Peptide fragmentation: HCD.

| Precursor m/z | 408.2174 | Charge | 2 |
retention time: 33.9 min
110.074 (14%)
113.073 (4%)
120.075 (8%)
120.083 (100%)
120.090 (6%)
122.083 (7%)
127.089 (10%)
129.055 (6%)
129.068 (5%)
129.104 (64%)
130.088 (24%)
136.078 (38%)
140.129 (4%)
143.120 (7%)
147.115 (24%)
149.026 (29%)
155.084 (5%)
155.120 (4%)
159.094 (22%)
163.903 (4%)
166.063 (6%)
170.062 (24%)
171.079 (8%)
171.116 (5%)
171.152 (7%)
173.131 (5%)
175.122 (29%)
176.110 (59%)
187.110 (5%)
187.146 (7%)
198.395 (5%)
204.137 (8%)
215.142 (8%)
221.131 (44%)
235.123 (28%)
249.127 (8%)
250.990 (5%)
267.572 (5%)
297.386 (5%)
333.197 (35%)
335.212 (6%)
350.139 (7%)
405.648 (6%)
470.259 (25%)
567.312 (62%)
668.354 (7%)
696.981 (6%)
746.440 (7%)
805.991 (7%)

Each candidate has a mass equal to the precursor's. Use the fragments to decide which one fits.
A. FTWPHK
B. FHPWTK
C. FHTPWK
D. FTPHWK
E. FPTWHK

Choice D (FTPHWK).

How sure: 98%
Peak labels: [(120.083, "imm F"), (129.104, "y1-H2O"), (567.312, "y4"), (221.131, "a2"), (333.197, "y2"), (235.123, "int PH"), (470.259, "y3"), (147.115, "y1"), (130.088, "y1-NH3"), (159.094, "imm W"), (110.074, "imm H"), (249.127, "b2"), (668.354, "y5")]